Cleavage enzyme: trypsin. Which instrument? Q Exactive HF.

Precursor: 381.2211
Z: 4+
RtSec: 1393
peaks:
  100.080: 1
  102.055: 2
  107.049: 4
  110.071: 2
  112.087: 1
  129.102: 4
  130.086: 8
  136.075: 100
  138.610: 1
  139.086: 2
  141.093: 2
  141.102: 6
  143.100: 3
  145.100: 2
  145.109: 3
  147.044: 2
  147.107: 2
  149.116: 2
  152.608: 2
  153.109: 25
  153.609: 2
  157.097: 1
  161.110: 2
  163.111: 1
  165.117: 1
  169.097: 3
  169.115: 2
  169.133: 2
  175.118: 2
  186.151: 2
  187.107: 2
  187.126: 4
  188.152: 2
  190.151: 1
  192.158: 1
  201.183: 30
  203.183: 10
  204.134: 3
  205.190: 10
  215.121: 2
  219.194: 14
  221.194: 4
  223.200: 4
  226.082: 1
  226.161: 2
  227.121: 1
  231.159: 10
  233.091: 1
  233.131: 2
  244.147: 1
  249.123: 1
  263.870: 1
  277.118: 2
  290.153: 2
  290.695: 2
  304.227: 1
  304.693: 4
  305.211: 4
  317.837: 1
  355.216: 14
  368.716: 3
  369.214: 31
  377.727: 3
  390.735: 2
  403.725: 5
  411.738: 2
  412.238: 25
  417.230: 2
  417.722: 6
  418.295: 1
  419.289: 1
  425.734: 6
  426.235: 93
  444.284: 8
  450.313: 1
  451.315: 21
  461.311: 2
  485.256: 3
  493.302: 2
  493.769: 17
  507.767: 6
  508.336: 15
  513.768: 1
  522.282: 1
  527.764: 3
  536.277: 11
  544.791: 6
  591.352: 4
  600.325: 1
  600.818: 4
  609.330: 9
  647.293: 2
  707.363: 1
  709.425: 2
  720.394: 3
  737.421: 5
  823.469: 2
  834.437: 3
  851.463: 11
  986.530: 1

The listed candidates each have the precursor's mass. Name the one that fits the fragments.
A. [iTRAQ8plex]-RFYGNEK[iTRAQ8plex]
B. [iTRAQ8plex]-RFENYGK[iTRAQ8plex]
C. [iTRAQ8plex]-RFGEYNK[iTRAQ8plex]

Best fit: B
Matched b and y ions stand at 6 for A, 12 for B and 6 for C.

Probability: 99%
Peak assignments: Imm-E (102.055), Imm-R-NH3 (112.087), Imm-Y (136.075), y1^2+ (226.161), b1^2+ (231.159), internal FE-CO (249.123), internal FE (277.118), b2^2+ (304.693), cleaved tag (305.211), b3^2+ (369.214), b4-H2O^2+ (417.230), b4-NH3^2+ (417.722), b4^2+ (426.235), y1 (451.315), b1 (461.311), b5^2+ (507.767), y2 (508.336), b6-NH3^2+ (527.764), b6^2+ (536.277), b2-NH3 (591.352), a3 (709.425), b3-NH3 (720.394), b3 (737.421), a4 (823.469), b4-NH3 (834.437), b4 (851.463)